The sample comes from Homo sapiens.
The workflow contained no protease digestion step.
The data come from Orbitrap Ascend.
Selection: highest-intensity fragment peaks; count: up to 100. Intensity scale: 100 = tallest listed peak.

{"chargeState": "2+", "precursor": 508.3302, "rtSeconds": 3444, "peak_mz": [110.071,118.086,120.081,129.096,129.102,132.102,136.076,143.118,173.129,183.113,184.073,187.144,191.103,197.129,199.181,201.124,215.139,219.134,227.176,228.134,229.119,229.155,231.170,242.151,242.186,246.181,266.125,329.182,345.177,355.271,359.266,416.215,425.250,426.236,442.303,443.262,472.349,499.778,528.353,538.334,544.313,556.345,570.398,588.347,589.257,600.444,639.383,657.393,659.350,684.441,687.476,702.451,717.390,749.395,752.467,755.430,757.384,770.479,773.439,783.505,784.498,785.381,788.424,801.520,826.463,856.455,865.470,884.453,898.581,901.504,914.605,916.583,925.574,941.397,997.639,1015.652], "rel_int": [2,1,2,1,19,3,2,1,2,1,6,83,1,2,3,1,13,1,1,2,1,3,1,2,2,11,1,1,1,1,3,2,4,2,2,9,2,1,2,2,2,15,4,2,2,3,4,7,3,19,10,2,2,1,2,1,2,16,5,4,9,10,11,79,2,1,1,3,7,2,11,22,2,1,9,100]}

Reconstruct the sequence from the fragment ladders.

The precursor appears at m/z 508.3302 with charge 2+; its neutral mass is 1014.646 Da.

y ions in order from the C-terminus, measured from water plus a proton (19.018):
y1 118.086: +99.068 = V
y2 246.181: +128.095 = K
y3 359.266: +113.085 = L/I
y4 472.349: +113.083 = L/I
y5 600.444: +128.095 = K
y6 687.476: +87.032 = S
y7 801.520: +114.044 = N
y8 914.605: +113.085 = L/I
MH+ minus the last y ion: 101.05 = T

b series, N-terminal residue first, counted from a proton (1.007):
b2 215.139: +214.132 = a gap that could be L/I + T
b3 329.182: +114.043 = N
b4 416.215: +87.033 = S
b5 544.313: +128.098 = K
b6 657.393: +113.080 = L/I
b7 770.479: +113.086 = L/I
b8 898.581: +128.102 = K
The last b ion falls 99.06 short of MH+ minus water, which corresponds to V

Calculated mass 1014.644 Da; matched peptide TLNSKLLKV. The ladders do not distinguish L from I.

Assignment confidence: very high
Peak assignments:
p	1015.652
a2	187.144
y7	801.520
b7	770.479
b2	215.139
y8	914.605
y2	246.181
y6	687.476
y7-NH3	784.498
int(LNSK)	443.262
b8	898.581
b6	657.393
b6-H2O	639.383
y7-H2O	783.505
int(LL-CO)	199.181
y5	600.444
y3	359.266
y2-NH3	229.155
y4	472.349
int(LN)	228.134
b2-H2O	197.129
b7-H2O	752.467
int(SKLL)	442.303
b5	544.313
int(KL)	242.186
b4	416.215
int(KLL)	355.271
b3	329.182
y1	118.086
int(LL)	227.176